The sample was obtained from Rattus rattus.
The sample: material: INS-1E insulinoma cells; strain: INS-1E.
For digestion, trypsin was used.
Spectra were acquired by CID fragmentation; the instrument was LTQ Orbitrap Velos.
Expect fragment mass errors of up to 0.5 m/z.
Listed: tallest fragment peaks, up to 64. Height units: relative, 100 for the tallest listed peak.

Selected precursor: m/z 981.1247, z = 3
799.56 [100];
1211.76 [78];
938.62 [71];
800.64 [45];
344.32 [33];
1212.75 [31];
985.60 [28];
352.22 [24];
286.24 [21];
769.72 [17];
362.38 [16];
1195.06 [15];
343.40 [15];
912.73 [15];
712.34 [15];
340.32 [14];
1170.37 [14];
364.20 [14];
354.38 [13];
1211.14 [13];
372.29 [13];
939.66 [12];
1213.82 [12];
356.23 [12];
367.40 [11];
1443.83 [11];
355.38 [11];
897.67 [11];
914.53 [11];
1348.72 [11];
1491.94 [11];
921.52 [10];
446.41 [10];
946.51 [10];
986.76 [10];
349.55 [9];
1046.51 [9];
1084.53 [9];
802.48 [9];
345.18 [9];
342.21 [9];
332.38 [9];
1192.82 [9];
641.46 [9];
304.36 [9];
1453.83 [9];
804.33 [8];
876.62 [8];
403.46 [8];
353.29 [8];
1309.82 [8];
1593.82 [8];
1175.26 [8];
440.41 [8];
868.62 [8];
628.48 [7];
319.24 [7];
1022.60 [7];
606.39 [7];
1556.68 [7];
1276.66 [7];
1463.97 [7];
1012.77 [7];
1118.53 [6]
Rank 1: [Acetyl]-M[Oxidation]EEEDGEERALLGGRPEADSALQGAPR
Confidence in the match: 0.90
Elemental formula: C119H193N37O48S | Calculated mass: 2940.3519 Da | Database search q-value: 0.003 | Protein: Lysosomal dipeptide transporter MFSD1 (Mfsd1, D3ZV75) | Measured neutral mass: 2940.352 Da | Order taken from the database: M1-E2, E3-R15, P16-E17, A18-D19, L22-G24, A25-R27
Annotated peaks: 799.56: y8, 1211.76: y12, 800.64: y8 13C, 1212.75: y12 13C, 985.60: y10, 343.40: y3, 712.34: y7, 914.53: y9 or b16²⁺, 986.76: y10 13C, 641.46: y6, 319.24: b2, 606.39: y12²⁺, 1556.68: b14-H2O, 1463.97: y15-H2O